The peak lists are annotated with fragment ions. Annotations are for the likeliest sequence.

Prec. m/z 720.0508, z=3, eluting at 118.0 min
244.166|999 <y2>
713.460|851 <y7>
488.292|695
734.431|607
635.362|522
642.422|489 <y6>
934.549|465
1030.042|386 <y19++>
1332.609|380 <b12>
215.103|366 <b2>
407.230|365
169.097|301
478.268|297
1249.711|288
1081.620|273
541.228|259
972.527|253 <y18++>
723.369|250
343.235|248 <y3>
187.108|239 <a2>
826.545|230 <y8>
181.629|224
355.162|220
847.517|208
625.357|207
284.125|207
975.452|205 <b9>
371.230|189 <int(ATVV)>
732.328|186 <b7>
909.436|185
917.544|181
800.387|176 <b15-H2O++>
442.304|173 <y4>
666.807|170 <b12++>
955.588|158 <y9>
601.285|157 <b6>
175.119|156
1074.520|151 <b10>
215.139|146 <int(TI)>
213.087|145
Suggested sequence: VDGDTIMKDVEEIATVVVPK, confident, 99%
Modified residues: none
Chemical formula: C94H160N22O33S
Monoisotopic mass: 2157.1239 Da
Precursor mass error: +3.1 ppm
Explained intensity: 50%
Cleavages seen: 13 of 19
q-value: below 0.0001
Protein match: Protein LLP homolog (Llph, G3GY09)
Organism: Cricetulus griseus
Observed mass: 2157.131 Da
Residues the ladder does not order: G3-I6, K8-D9, T15-V16, P19-K20

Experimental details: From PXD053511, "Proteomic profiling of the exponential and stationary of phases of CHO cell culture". Organism: Cricetulus griseus. The sample: strain: CHO-K1GS (non-antibody producing); material: cell pellet; medium: CD FortiCHO with 4 mM L-glutamine; treatment: cycloheximide before harvest; dose: 100 µg/ml for 5 min; time: 96 h (exponential phase). Proteins were proteolysed with trypsin. The fragmentation method was HCD, and the measurements were made on Orbitrap Eclipse.